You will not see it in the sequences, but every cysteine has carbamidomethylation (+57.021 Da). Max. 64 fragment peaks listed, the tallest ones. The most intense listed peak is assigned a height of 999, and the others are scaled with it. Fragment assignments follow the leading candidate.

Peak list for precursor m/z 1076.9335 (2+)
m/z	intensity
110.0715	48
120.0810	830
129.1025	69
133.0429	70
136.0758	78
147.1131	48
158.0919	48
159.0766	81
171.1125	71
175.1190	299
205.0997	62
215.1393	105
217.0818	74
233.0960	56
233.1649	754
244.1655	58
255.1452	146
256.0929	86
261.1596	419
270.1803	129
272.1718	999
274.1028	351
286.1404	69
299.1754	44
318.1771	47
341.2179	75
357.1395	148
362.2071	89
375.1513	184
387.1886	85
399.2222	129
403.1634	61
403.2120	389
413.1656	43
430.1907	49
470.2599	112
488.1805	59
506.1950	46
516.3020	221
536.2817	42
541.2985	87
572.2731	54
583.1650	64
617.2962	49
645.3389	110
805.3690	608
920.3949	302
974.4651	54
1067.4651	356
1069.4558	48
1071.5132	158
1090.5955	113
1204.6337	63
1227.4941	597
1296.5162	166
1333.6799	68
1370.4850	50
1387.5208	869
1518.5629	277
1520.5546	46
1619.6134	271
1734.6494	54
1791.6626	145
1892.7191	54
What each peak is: 175.1190 [y1] | 272.1718 [y2] | 403.2120 [y3] | 645.3389 [y5] | 805.3690 [y6] | 920.3949 [y7] | 1067.4651 [y8] | 1227.4941 [y9] | 1387.5208 [y10] | 1518.5629 [y11] | 1619.6134 [y12] | 1734.6494 [y13] | 1791.6626 [y14] | 1892.7191 [y15] | 261.1596 [b2] | 362.2071 [b3] | 158.0919 [y1-NH3] | 255.1452 [y2-NH3] | 617.2962 [b6-H2O] | 233.1649 [a2] | 159.0766 [int TG] | 205.0997 [int TM-CO] | 215.1393 [int LT] | 217.0818 [int DT] | 233.0960 [int TM] | 256.0929 [int TGD-H2O] | 274.1028 [int TGD] | 375.1513 [int TGDT] | 387.1886 [int LTGD] | 403.1634 [int CEL] | 583.1650 [int CCFD] | 120.0810 [imm(F)] | 133.0429 [imm(C(cam))]
Possible identities: {"FLTGDTMCCFDCELMPR": "near certain, 99%"}
Modified residues: only the fixed ones
Formula: C89H137N23O29S5
Precursor error: -1.5 ppm
Intensity explained: 78%
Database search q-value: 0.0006
Precursor neutral mass: 2151.852 Da
Order not shown by the fragments: F1-L2, E13-L14

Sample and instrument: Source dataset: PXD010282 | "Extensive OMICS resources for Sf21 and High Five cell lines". Species listed for the study: Spodoptera frugiperda and Trichoplusia ni. Recorded for this sample: strain: Sf21; material: cells; extract: tryptic peptides, high pH reversed-phase prefractionated; method: MaxQuant Andromeda peak list, HCD FTMS. Cleaved with trypsin. Note that fragments of known charge are reported as if singly charged.